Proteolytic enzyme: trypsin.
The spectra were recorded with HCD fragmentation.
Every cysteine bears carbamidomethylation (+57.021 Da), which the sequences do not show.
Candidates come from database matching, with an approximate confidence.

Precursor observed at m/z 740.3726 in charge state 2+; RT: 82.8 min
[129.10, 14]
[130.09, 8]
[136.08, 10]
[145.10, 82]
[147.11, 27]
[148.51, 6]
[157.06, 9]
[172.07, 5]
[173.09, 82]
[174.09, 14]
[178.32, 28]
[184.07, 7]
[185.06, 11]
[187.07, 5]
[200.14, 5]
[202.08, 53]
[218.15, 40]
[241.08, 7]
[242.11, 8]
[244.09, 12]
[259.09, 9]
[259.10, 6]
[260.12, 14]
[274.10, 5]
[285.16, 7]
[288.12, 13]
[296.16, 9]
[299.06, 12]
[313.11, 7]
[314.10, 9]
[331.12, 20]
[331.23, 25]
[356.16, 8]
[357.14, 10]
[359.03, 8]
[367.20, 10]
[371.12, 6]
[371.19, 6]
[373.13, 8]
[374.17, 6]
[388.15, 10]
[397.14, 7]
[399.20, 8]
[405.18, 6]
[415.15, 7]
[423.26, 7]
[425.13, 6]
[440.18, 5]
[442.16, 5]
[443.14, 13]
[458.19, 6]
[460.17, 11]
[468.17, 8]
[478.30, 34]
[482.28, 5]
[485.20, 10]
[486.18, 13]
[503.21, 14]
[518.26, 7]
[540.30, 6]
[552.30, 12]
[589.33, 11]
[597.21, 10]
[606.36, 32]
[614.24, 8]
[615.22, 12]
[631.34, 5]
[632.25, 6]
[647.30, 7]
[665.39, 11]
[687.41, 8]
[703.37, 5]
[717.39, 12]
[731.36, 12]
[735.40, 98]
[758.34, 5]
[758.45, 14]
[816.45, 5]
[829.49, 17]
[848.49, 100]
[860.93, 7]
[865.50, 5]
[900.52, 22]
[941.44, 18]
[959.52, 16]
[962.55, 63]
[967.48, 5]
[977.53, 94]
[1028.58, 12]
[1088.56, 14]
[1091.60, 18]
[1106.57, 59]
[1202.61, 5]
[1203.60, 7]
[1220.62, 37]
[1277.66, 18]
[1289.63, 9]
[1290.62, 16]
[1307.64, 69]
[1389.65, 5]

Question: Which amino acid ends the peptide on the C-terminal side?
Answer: K, lysine.

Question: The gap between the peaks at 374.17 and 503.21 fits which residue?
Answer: The distance between the peaks is 129.04, which fits the residue mass of glutamate (E), 129.04.

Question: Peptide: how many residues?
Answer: It has 13 residues.

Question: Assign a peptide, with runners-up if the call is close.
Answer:
  TASNEEIEQFLAK - 99%

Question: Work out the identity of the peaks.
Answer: 129.10 y1-18, 130.09 y1-17, 145.10 a2, 147.11 y1, 173.09 b2, 174.09 internal SN-28, 184.07 internal SN-18, 200.14 y2-18, 202.08 internal SN, 218.15 y2, 241.08 internal EE-18, 242.11 b3-18, 244.09 internal NE, 259.09 internal EE, 260.12 b3, 313.11 internal SNE-18, 331.12 internal SNE, 331.23 y3, 356.16 b4-18, 357.14 b4-17, 371.19 internal IEQ, 373.13 internal NEE, 374.17 b4, 405.18 internal EQF, 460.17 internal SNEE, 478.30 y4, 485.20 b5-18, 486.18 b5-17, 503.21 b5, 518.26 internal IEQF, 589.33 y5-17, 606.36 y5, 614.24 b6-18, 615.22 b6-17, 632.25 b6, 717.39 y6-18, 731.36 p-18^2, 735.40 y6, 848.49 y7, 959.52 y8-18, 977.53 y8, 1088.56 y9-18, 1106.57 y9, 1202.61 y10-18, 1203.60 y10-17, 1220.62 y10, 1289.63 y11-18, 1290.62 y11-17, 1307.64 y11